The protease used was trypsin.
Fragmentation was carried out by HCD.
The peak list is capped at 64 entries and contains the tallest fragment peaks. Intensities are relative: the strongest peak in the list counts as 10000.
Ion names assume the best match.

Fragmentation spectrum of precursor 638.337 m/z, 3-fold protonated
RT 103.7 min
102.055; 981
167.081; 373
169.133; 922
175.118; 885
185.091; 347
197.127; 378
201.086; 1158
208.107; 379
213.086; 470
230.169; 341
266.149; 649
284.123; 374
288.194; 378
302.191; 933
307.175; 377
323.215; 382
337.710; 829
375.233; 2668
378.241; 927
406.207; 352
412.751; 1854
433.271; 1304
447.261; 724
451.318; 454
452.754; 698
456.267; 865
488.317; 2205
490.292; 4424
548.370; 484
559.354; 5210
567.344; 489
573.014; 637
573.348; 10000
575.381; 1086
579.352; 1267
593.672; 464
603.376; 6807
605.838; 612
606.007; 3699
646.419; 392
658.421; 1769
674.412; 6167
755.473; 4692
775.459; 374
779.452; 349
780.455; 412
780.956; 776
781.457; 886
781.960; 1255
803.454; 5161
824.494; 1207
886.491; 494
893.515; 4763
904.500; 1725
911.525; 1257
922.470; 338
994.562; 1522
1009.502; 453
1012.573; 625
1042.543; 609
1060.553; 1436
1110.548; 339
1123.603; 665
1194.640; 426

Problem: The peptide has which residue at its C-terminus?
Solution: R, arginine.

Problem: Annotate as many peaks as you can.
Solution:
y1: 175.118
y3: 375.233
y4: 488.317
y5: 559.354
y6: 658.421
y7: 755.473
y7(2+): 378.241
y8: 922.470
y9: 1009.502
y10: 1110.548
b1: 433.271
b2: 490.292
b3: 603.376
b4: 674.412
b5: 803.454
b6: 904.500
y8-H3PO4: 824.494
y8-H3PO4(2+): 412.751
y9-H3PO4: 911.525
y9-H3PO4(2+): 456.267
y10-H3PO4: 1012.573
b6-H2O: 886.491
b8-H3PO4: 1060.553
a3: 575.381
a4: 646.419
a5: 775.459
internal-PV-CO: 169.133
internal-PV: 197.127
internal-AE: 201.086
Imm-E: 102.055

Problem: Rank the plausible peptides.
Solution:
* [TMTpro]-QGLAETSS[Phospho]PVAISLR (confidence 0.99)